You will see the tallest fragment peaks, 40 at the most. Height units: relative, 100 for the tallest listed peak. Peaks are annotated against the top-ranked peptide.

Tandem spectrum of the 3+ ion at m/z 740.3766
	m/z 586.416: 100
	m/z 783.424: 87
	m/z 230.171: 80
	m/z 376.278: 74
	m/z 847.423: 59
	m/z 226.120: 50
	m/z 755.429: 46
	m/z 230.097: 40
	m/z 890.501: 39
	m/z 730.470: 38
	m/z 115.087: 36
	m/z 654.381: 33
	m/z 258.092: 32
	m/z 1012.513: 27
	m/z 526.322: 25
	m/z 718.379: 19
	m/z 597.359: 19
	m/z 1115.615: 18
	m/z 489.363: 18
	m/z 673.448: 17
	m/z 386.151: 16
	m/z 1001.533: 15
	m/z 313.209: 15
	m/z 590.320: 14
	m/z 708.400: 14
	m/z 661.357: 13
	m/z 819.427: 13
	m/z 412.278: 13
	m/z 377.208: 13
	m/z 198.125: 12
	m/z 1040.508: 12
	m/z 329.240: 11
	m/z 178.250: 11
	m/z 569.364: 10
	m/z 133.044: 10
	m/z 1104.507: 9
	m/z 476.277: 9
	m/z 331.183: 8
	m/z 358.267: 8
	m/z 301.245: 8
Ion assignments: 133.044 is C(cam) immonium, 198.125 is internal PQ-CO, 226.120 is internal PQ, 230.097 is internal PC[Carbamidomethyl]-CO, 230.171 is intact tag, 258.092 is internal PC[Carbamidomethyl], 358.267 is y1-H2O, 376.278 is y1, 377.208 is b1, 386.151 is internal C[Carbamidomethyl]PQ, 412.278 is b2-CH4SO, 476.277 is b2, 489.363 is y2, 526.322 is b3-CH4SO, 586.416 is y3, 590.320 is b3, 597.359 is b4-CH4SO, 654.381 is b5-CH4SO, 661.357 is b4, 673.448 is y4, 718.379 is b5, 730.470 is y5, 783.424 is b6-CH4SO, 819.427 is a6, 847.423 is b6, 890.501 is y6, 1001.533 is y7-NH3, 1040.508 is b8-CH4SO, 1104.507 is b8, 1115.615 is y8
Ranking:
- [TMT6plex]-M[Oxidation]VNAGEPC[Carbamidomethyl]PQC[Carbamidomethyl]GSPLK[TMT6plex]: 0.99
Chemical formula: C87[13C]8H157N23[15N]2O29S3
Mass error: +5.8 ppm
Backbone bonds with an ion: 13 of 15
Organism: Desulfitobacterium hafniense
Order not fixed by the main ion series: P7-C8, P9-Q10

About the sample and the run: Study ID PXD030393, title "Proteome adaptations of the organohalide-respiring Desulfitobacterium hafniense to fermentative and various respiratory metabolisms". Species: Desulfitobacterium hafniense DCB-2. Sample conditions: strain: DCB-2; material: cells; extract: OFF-Gel peptide fraction; fraction: 07. Digestion was done with trypsin. Acquisition details: instrument Orbitrap Fusion Lumos, fragmentation HCD.